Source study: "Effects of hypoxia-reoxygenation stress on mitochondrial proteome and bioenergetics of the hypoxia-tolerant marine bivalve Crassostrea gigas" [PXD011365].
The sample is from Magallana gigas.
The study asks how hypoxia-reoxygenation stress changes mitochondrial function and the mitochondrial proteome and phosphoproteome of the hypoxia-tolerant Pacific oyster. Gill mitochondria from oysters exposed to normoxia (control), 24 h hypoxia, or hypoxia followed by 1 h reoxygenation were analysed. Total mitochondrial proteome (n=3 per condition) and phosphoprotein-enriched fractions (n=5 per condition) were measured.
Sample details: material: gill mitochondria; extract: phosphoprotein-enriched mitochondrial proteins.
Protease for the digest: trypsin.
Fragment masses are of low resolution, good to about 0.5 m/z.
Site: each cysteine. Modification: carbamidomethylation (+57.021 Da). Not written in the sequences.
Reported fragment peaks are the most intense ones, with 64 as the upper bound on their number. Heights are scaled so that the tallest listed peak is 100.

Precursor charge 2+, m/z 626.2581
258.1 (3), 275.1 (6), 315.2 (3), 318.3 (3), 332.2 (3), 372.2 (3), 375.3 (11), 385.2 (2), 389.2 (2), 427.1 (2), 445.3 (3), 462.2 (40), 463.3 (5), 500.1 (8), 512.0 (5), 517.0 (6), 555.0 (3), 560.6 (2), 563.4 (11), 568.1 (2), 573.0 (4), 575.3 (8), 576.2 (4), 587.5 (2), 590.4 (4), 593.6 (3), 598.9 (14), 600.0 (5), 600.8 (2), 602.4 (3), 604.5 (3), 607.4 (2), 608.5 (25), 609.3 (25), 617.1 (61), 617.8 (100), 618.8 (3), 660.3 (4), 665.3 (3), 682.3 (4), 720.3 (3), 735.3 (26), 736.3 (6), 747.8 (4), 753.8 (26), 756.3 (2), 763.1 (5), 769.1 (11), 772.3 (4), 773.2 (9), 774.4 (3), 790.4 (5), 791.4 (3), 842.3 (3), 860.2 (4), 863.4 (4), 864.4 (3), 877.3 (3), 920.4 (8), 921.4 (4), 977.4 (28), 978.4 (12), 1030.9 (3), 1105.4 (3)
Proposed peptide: CNGGQCISGGNK (confidence 90%)
Modified residues: only the fixed ones
Molecular formula: C46H78N18O19S2
Calculated monoisotopic mass: 1250.5132 Da
Precursor error: -9.2 ppm
Share of listed intensity explained: 48%
Bonds covered: 9 of 11
Precursor neutral mass: 1250.502 Da
Residues the ladder does not order: C1-N2, G10-N11
Marked peaks: 258.1 -> b2-NH3+; 275.1 -> b2+; 315.2 -> b3-NH3+; 318.3 -> y3+; 332.2 -> b3+; 372.2 -> b4-NH3+; 375.3 -> y4+; 389.2 -> b4+; 462.2 -> y5+; 463.3 -> y5+ M+1; 500.1 -> b5-NH3+; 575.3 -> y6+; 617.1 -> p-H2O++; 660.3 -> b6-NH3+; 735.3 -> y7+; 736.3 -> y7+ M+1; 772.3 -> b7-H2O+; 773.2 -> b7-NH3+; 774.4 -> b7-NH3+ M+1; 790.4 -> b7+; 791.4 -> b7+ M+1; 860.2 -> b8-NH3+; 863.4 -> y8+; 877.3 -> b8+; 920.4 -> y9+; 921.4 -> y9+ M+1; 977.4 -> y10+; 978.4 -> y10+ M+1; 1105.4 -> b11+